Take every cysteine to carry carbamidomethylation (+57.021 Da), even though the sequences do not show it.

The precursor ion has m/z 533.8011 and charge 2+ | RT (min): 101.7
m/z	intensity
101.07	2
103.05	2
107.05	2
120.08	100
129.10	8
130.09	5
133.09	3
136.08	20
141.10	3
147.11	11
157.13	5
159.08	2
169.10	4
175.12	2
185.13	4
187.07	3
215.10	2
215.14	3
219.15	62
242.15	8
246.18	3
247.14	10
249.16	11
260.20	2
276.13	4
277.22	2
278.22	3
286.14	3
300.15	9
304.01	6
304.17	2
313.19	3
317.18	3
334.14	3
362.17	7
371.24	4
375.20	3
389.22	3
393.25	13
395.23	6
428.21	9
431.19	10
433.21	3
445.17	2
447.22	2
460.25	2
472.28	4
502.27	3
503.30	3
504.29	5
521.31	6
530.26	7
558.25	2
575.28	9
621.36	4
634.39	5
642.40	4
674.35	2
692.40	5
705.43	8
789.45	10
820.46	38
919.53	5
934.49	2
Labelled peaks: 101.07 is imm Q | 120.08 is imm F | 129.10 is y1-H2O+ | 130.09 is y1-NH3+ | 147.11 is y1+ | 157.13 is internal AL-CO | 159.08 is internal DA-CO | 185.13 is internal AL | 187.07 is internal DA | 215.10 is internal VD | 219.15 is a2+ | 242.15 is internal LQ | 246.18 is y2+ | 247.14 is b2+ | 276.13 is internal QF | 286.14 is internal VDA | 300.15 is internal DAL | 313.19 is internal ALQ | 362.17 is b3+ | 375.20 is internal QFV | 389.22 is internal LQF | 393.25 is y3+ | 428.21 is internal DALQ | 433.21 is b4+ | 460.25 is internal ALQF | 503.30 is y4-H2O+ | 504.29 is y4-NH3+ | 521.31 is y4+ | 634.39 is y5+ | 674.35 is b6+ | 705.43 is y6+ | 820.46 is y7+ | 919.53 is y8+
Proposed peptides:
  FVDALQFVK, 99%
Modifications: none
Chemical formula: C52H79N11O13
Calculated mass: 1065.5859 Da
Cleavages seen: 8 of 8
Organism: Helicobacter cinaedi
Order taken from the database: none

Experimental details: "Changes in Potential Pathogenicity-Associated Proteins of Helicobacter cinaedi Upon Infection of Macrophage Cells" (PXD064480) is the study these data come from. The specimen is from Helicobacter cinaedi CCUG 18818 = ATCC BAA-847. The sample: strain: ATCC BAA-847. Digest: trypsin. Measurements were performed with Q Exactive HF as the instrument.